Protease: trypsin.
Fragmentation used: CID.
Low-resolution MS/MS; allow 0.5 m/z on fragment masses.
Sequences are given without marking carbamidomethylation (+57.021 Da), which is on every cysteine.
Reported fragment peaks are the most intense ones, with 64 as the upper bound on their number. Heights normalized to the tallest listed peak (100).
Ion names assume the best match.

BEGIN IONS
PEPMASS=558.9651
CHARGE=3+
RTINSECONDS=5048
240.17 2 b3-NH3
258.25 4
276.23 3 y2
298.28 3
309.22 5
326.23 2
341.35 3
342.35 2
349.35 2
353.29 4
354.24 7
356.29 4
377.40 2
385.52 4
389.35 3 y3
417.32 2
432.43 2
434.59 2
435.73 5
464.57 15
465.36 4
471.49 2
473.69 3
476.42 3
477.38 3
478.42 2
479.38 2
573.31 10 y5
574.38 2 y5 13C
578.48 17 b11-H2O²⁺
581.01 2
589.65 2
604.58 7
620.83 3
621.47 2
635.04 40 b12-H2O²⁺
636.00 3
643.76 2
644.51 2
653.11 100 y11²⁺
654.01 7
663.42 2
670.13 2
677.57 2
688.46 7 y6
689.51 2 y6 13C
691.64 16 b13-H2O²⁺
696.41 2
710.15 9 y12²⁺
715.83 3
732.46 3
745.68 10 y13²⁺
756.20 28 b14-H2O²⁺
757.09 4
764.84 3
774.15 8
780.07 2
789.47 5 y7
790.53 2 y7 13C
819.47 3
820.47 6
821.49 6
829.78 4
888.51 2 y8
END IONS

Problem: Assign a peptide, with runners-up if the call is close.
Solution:
1. QGANPYRVTDALIEK	confident, 99%

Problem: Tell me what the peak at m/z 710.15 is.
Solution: The signal at m/z 710.15 is annotated y12²⁺: the last 12 residues (NPYRVTDALIEK), charge 2+.

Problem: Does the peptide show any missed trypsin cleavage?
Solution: The enzyme failed to cut after R7, giving a count of 1.

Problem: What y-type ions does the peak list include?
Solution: y2, y3, y5, y6, y7, y8, y11, y12 and y13.